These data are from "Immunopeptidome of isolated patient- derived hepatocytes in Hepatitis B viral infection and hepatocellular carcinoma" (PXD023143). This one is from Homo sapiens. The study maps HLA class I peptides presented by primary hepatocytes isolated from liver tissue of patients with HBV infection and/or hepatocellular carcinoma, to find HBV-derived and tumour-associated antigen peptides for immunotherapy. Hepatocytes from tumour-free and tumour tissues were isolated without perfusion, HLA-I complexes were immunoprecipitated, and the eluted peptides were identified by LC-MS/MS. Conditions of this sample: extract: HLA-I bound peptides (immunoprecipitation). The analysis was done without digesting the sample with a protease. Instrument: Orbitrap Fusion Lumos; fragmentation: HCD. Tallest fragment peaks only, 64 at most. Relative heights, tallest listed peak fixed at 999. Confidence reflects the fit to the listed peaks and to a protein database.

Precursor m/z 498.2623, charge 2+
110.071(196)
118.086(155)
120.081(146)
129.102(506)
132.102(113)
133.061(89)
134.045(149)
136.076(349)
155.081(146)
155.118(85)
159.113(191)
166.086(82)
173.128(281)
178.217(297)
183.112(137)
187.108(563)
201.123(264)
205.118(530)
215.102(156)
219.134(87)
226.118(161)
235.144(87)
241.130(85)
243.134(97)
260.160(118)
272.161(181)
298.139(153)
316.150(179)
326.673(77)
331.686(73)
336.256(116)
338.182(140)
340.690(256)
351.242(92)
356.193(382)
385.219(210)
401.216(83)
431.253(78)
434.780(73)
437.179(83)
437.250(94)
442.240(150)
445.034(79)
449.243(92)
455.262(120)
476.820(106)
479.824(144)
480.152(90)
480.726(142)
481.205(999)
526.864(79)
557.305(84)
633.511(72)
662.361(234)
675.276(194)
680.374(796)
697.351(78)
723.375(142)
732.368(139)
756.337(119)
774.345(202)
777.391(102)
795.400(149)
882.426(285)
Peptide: LSDPQVHTV
Confidence: 99%
Modifications: none
Formula: C43H70N12O15
Mass error: +1.7 ppm
Explained intensity: 34%
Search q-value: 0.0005
Fragment matches: 110.07 [immonium H], 118.09 [y1], 173.13 [a2], 183.11 [b2-H2O], 201.12 [b2], 219.13 [y2], 298.14 [b3-H2O], 316.15 [b3], 331.69 [y6-H2O++], 338.18 [y3-H2O], 340.69 [y6++], 356.19 [y3], 437.25 [y4-H2O], 455.26 [y4], 662.36 [y6-H2O], 680.37 [y6], 777.39 [b7], 795.40 [y7], 882.43 [y8]